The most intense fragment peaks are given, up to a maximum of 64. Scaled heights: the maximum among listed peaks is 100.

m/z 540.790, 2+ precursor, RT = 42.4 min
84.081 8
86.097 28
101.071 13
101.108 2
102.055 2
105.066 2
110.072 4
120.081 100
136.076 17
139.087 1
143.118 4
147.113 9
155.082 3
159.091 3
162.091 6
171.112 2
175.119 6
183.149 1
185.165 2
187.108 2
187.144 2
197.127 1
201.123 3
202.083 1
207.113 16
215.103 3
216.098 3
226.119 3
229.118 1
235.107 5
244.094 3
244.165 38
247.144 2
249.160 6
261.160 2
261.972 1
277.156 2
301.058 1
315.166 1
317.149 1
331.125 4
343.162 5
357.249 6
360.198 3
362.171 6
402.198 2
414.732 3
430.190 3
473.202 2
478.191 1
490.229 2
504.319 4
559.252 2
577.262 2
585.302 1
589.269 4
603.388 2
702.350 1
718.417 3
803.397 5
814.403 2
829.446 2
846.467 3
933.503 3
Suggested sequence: FSQDVFLPK - 0.99
Mods: none
Measured neutral mass: 1079.565 Da
Order not fixed by the main ion series: none
Fragment annotation:
84.081 8 immonium K-NH3
86.097 28 immonium L/I
101.071 13 immonium Q
101.108 2 immonium K
102.055 2 none
105.066 2 none
110.072 4 none
120.081 100 immonium F
136.076 17 none
139.087 1 none
143.118 4 none
147.113 9 y1
155.082 3 none
159.091 3 none
162.091 6 none
171.112 2 none
175.119 6 none
183.149 1 none
185.165 2 none
187.108 2 int(DV-CO)
187.144 2 none
197.127 1 none
201.123 3 none
202.083 1 none
207.113 16 a2
215.103 3 int(DV)
216.098 3 int(SQ)
226.119 3 none
229.118 1 none
235.107 5 b2
244.094 3 int(QD)
244.165 38 y2
247.144 2 int(VF)
249.160 6 none
261.160 2 int(FL)
261.972 1 none
277.156 2 none
301.058 1 none
315.166 1 none
317.149 1 none
331.125 4 int(SQD)
343.162 5 int(QDV)
357.249 6 y3
360.198 3 none
362.171 6 int(DVF)
402.198 2 none
414.732 3 y7-H2O^2
430.190 3 int(SQDV)
473.202 2 none
478.191 1 b4
490.229 2 int(QDVF)
504.319 4 y4
559.252 2 b5-H2O
577.262 2 b5
585.302 1 none
589.269 4 none
603.388 2 y5
702.350 1 none
718.417 3 y6
803.397 5 none
814.403 2 none
829.446 2 y7-NH3
846.467 3 y7
933.503 3 y8

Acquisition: Species of origin: Canis lupus familiaris. The study asks how in vitro aging (serial passaging) of canine adipose-derived mesenchymal stem cells changes their gene expression and secretome. Conditioned serum-free medium was collected from cells of six donors at passages 3 and 6 and analysed by LC-MS/MS proteomics. Sample details: strain: adipose-derived mesenchymal stem cells; material: secretome (conditioned culture medium); health: healthy donor; medium: serum-free DMEM low glucose, 48 h; extract: TCA/deoxycholate protein precipitation, trypsin digest. Cleavage enzyme: trypsin. These spectra were measured on Q Exactive Plus.